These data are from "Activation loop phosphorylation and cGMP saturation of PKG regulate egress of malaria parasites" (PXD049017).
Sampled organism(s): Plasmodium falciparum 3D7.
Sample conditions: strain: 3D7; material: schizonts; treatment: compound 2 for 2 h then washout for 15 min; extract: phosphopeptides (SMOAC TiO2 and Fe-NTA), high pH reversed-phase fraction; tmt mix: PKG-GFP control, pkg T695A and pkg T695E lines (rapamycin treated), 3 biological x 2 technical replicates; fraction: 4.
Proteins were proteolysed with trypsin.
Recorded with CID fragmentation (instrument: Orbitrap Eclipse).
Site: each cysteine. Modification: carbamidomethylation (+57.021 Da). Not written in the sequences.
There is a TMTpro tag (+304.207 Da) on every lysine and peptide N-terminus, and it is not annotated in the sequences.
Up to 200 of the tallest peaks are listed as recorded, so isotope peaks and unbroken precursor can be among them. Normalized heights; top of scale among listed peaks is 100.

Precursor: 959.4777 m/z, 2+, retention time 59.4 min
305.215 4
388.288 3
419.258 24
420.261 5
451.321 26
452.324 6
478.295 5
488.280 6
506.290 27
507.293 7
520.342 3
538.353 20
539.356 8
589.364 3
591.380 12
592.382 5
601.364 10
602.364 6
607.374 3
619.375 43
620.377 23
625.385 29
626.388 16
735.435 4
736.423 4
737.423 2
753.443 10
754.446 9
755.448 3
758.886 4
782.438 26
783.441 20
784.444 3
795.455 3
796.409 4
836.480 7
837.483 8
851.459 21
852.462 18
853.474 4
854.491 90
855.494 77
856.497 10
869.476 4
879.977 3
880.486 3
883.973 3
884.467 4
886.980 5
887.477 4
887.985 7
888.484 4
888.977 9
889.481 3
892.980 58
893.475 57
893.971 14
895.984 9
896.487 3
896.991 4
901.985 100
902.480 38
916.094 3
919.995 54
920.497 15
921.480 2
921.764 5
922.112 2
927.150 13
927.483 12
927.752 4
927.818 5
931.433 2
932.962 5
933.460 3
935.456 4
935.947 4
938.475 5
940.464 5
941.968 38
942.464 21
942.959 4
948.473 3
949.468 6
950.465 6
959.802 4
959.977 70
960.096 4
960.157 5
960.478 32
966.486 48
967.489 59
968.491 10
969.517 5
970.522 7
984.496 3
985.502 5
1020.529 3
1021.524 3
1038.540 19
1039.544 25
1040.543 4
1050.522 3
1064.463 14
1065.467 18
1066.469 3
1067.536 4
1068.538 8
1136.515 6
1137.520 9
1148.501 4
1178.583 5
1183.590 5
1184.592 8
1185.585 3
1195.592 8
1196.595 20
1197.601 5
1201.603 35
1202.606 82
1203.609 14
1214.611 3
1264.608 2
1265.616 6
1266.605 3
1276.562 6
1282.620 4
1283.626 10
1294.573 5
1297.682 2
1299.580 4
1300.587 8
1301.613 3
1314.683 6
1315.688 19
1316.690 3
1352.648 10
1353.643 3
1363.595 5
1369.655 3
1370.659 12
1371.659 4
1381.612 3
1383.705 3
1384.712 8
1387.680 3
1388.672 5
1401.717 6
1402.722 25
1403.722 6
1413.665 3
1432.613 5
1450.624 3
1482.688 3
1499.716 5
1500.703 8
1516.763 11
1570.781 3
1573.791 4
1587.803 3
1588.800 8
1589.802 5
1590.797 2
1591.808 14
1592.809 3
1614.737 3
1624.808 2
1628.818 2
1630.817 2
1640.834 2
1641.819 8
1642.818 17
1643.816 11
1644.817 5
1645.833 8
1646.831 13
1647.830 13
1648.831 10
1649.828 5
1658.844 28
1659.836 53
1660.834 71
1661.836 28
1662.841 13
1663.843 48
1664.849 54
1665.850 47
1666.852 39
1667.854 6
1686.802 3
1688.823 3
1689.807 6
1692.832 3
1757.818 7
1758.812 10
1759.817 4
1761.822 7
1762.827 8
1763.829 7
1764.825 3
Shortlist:
1. NSIYS(+79.97)DTQSSK (prob. 99%)
Mods: phosphorylation on S5 | Molecular formula: C66[13C]14H131N16[15N]4O31P | Share of listed intensity explained: 31% | Cleavages seen: 10 of 10 | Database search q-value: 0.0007 | Neutral mass: 1916.941 Da | Order not shown by the fragments: none
Peak annotations:
305.22	tag ion
419.26	b1
420.26	b1 iso1
451.32	y1
452.32	y1 iso1
478.30	a2
488.28	b2-H2O
506.29	b2
507.29	b2 iso1
520.34	y2-H2O
538.35	y2
539.36	y2 iso1
591.38	a3
592.38	a3 iso1
601.36	b3-H2O
602.36	b3-H2O iso1
607.37	y3-H2O
619.38	b3
620.38	b3 iso1
625.39	y3
626.39	y3 iso1
735.44	y4-H2O
736.42	y4-NH3
737.42	y4-NH3 iso1
753.44	y4
754.45	a4
755.45	a4 iso1
782.44	b4
783.44	b4 iso1
784.44	b4 iso2
836.48	y5-H2O
851.46	b5-H3PO4
852.46	b5-H3PO4 iso1
854.49	y5
855.49	y5 iso1
856.50	y5 iso2
931.43	b5-H2O
966.49	b6-H3PO4
969.52	y6
1038.54	y7-H3PO4
1064.46	b6
1065.47	b6 iso1
1066.47	b6 iso2
1067.54	b7-H3PO4
1136.52	y7
1137.52	y7 iso1
1195.59	b8-H3PO4
1201.60	y8-H3PO4
1282.62	b9-H3PO4
1299.58	y8
1314.68	y9-H3PO4
1369.66	b10-H3PO4
1401.72	y10-H3PO4